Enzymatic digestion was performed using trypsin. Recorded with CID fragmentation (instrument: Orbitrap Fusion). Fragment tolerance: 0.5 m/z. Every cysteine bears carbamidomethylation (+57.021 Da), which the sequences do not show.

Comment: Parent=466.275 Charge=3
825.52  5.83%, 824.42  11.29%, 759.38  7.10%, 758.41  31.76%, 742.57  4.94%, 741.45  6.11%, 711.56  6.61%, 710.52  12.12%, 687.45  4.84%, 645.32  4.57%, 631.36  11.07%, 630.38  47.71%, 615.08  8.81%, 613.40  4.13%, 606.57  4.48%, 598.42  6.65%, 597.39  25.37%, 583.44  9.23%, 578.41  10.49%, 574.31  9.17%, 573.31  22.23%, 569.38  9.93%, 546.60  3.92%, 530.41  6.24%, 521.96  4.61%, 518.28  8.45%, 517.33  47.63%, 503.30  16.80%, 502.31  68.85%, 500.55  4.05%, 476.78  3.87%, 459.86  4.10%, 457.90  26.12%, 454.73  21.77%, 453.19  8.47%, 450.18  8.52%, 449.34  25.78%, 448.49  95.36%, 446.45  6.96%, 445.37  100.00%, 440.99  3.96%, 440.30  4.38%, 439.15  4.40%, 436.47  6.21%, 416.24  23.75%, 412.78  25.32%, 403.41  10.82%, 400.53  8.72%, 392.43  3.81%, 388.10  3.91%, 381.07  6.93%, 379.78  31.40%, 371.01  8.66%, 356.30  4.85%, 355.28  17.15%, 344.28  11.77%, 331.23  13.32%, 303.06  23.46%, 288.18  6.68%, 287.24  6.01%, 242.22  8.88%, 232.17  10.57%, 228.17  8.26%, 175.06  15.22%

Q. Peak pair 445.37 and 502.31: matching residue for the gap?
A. Difference 56.94, in line with glycine (G) (residue mass 57.02).

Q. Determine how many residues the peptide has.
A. 13 residues long.

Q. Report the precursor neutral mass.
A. 1395.803 Da, the result of (m/z minus 1.00728) times 3.

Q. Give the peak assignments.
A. [(175.06, "y1"), (232.17, "y2"), (331.23, "y3"), (445.37, "y4"), (502.31, "y5"), (573.31, "y6"), (287.24, "y6 2+"), (687.45, "y7"), (344.28, "y7 2+"), (521.96, "y10 2+"), (578.41, "y11 2+"), (242.22, "b2"), (355.28, "b3"), (597.39, "b5"), (710.52, "b6"), (824.42, "b7"), (412.78, "b7 2+"), (448.49, "b8 2+"), (476.78, "b9 2+"), (583.44, "b11 2+"), (569.38, "a5 or y11-H2O 2+"), (356.30, "b3 iso1"), (446.45, "y4 iso1"), (503.30, "y5 iso1"), (574.31, "y6 iso1"), (598.42, "b5 iso1"), (711.56, "b6 iso1"), (825.52, "b7 iso1")]

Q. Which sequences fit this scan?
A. IQIIELNAGNVGR (secure, 99%)

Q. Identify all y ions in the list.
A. y1, y2, y3, y4, y5, y6, y7, y10 and y11.

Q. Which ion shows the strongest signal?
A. m/z 445.37 is assigned as y4, that is, the last 4 residues (NVGR), charge 1+.